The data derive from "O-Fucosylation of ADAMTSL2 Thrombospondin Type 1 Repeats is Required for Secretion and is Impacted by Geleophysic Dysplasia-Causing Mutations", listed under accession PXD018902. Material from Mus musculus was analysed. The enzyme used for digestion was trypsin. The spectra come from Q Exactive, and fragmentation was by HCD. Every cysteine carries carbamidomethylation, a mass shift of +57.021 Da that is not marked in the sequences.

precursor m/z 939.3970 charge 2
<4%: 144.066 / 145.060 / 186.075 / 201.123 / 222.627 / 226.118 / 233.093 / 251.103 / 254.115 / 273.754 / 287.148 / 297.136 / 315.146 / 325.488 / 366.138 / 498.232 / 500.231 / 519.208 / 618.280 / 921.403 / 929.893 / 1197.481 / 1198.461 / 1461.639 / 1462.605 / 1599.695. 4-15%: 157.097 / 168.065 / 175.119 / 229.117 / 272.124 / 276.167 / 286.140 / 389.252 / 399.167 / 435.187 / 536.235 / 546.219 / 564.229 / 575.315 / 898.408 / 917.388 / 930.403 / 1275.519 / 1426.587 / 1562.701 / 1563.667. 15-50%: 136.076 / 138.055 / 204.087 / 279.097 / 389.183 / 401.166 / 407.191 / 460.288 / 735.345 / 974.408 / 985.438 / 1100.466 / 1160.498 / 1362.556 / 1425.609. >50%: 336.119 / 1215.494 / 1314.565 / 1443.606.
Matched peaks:
m/z 136.076: immonium Y
m/z 157.097: internal-GV
m/z 175.119: y1
m/z 201.123: internal-VE-CO
m/z 229.117: internal-VE
m/z 251.103: a2
m/z 272.124: internal-DGV
m/z 276.167: y2
m/z 279.097: b2
m/z 286.140: internal-GVE
m/z 336.119: b3
m/z 389.252: y3
m/z 401.166: internal-DGVE
m/z 407.191: a4
m/z 435.187: b4
m/z 460.288: y4
m/z 536.235: a5
m/z 546.219: b5-H2O
m/z 564.229: b5
m/z 575.315: y5
m/z 735.345: y6
m/z 898.408: y7
m/z 985.438: y8
m/z 1100.466: y9
m/z 1197.481: y10-H2O
m/z 1198.461: y10-NH3
m/z 1215.494: y10
m/z 1314.565: y11
m/z 1426.587: y12-NH3
m/z 1443.606: y12
m/z 1599.695: y14
Suggested sequence: YDGVEVDDSYCDALTR (confident, 99%)
Formula: C78H116N20O32S
Monoisotopic mass: 1876.7785 Da
Precursor error: +0.5 ppm
Matched intensity: 74%
Species: Mus musculus
Precursor neutral mass: 1876.779 Da
Order not shown by the fragments: Y1-D2